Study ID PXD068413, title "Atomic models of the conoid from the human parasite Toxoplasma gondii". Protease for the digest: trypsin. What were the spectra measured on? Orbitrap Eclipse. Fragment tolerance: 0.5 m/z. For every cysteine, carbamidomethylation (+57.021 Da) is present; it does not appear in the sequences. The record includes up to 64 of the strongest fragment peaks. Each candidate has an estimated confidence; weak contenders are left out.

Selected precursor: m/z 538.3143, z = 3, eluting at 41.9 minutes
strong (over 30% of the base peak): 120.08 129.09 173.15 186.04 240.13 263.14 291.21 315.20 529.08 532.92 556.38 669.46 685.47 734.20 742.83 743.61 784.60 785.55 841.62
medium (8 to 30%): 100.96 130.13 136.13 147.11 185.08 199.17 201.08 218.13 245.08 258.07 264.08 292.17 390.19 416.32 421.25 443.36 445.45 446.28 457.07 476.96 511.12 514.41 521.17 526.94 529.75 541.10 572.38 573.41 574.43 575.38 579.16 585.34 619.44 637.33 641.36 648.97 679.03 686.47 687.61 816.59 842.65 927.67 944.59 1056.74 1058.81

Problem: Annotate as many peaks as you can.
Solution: {"147.11": "y1", "218.13": "y2", "446.28": "y4", "574.43": "y5", "687.61": "y6", "816.59": "y7", "944.59": "y8", "579.16": "y10^2", "679.03": "y12^2", "742.83": "y13^2", "556.38": "b5", "669.46": "b6", "648.97": "b11^2", "734.20": "b13^2", "129.09": "b2^2 or y1-H2O", "390.19": "b10^3 or b7-H2O^2"}

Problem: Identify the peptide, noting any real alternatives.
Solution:
#1 KQEAVIQELKEVAK (99%)